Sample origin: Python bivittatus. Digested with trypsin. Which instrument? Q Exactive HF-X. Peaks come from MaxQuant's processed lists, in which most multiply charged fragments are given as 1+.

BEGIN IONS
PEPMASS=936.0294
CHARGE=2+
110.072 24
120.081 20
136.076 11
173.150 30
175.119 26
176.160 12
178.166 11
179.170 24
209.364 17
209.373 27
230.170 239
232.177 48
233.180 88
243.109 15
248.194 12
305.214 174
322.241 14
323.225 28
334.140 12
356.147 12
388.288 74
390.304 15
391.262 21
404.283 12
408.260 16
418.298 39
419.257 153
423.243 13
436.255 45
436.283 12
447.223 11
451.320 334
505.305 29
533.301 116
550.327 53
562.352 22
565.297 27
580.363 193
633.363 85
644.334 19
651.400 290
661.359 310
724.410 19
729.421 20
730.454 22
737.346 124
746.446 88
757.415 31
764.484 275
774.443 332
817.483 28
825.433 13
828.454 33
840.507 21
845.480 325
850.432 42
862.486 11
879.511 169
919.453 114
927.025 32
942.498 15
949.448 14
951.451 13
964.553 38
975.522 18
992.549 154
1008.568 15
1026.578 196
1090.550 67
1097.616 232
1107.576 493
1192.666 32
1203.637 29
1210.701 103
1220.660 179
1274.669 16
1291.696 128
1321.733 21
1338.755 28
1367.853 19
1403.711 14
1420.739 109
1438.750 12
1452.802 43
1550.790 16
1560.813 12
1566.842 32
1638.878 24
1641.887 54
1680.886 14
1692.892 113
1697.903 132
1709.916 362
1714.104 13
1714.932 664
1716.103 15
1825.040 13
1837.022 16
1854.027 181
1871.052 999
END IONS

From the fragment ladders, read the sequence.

Since the precursor at m/z 936.0294 has charge 2+, its neutral mass is 1870.044 Da.

Here is the y series, read from the C-terminus and starting from water plus a proton (19.018):
y1 451.320: +432.302 = K(+304.21)
y2 580.363: +129.043 = E
y3 651.400: +71.037 = A
y4 764.484: +113.084 = L/I
y5 879.511: +115.027 = D
y6 1026.578: +147.067 = F
y7 1097.616: +71.038 = A
y8 1210.701: +113.085 = L/I
y9 1338.755: +128.054 = Q
y10 1452.802: +114.047 = N
Gap from the last y ion to MH+: 418.25 = N with the terminal +304.21

b ladder as read from the N-terminus, with a proton (1.007) as the base:
b1 419.257: +418.250 = N with the terminal +304.21
b2 533.301: +114.044 = N
b3 661.359: +128.058 = Q
b4 774.443: +113.084 = L/I
b5 845.480: +71.037 = A
b6 992.549: +147.069 = F
b7 1107.576: +115.027 = D
b8 1220.660: +113.084 = L/I
b9 1291.696: +71.036 = A
b10 1420.739: +129.043 = E
From the final b ion to the whole peptide (MH+ minus water): 432.30 = K(+304.21)

So the match is (tmtpro)-NNQLAFDIAEK(tmtpro), and its mass works out to 1870.045 Da. Telling L from I takes more than these masses.

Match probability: 99%
Labelled peaks: 120.08 = immonium F | 243.11 = NQ internal | 305.21 = intact tag | 334.14 = AFD internal | 391.26 = a(1) | 419.26 = b(1) | 447.22 = LAFD internal | 451.32 = y(1) | 505.31 = a(2) | 533.30 = b(2) | 562.35 = y(2)-18 | 580.36 = y(2) | 633.36 = a(3) | 644.33 = b(3)-17 | 651.40 = y(3) | 661.36 = b(3) | 746.45 = a(4) | 757.42 = b(4)-17 | 764.48 = y(4) | 774.44 = b(4) | 817.48 = a(5) | 828.45 = b(5)-17 | 845.48 = b(5) | 862.49 = y(5)-17 | 879.51 = y(5) | 927.03 = precursor-18^2 | 964.55 = a(6) | 975.52 = b(6)-17 | 992.55 = b(6) | 1008.57 = y(6)-18 | 1026.58 = y(6) | 1090.55 = b(7)-17 | 1097.62 = y(7) | 1107.58 = b(7) | 1192.67 = a(8) | 1203.64 = b(8)-17 | 1210.70 = y(8) | 1220.66 = b(8) | 1274.67 = b(9)-17 | 1291.70 = b(9) | 1321.73 = y(9)-17 | 1338.76 = y(9) | 1403.71 = b(10)-17 | 1420.74 = b(10) | 1452.80 = y(10) | 1871.05 = precursor